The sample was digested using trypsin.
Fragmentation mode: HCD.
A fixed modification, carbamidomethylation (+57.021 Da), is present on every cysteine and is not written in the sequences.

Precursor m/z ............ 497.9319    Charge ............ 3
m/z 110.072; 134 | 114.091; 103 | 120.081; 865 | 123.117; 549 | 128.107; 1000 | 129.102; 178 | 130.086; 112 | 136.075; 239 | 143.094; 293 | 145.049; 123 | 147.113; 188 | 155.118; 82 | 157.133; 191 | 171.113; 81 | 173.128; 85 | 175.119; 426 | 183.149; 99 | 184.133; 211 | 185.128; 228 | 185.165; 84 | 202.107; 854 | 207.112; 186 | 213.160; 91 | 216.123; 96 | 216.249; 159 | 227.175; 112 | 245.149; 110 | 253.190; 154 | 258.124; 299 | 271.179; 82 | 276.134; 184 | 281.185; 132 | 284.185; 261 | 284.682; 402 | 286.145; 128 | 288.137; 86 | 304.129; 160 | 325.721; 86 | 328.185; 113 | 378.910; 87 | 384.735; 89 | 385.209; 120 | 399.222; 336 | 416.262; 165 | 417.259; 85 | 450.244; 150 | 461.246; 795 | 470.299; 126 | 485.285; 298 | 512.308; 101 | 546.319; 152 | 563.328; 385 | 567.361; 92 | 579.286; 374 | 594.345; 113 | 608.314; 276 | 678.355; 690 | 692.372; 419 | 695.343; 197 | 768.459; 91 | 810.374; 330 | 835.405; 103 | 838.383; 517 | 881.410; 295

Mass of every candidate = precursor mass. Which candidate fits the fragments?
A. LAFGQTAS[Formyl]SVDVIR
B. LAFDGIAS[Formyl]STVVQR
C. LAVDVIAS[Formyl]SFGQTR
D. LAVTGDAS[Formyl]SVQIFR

Answer C: LAVDVIAS[Formyl]SFGQTR.

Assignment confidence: 0.85
Marked peaks: immonium F 120.08; a2 157.13; y1 175.12; b2 185.13; DVI internal 328.19; AVDV internal 385.21; b4 399.22; y4 461.25; y5 608.31; y6 695.34; y7 810.37; y8 881.41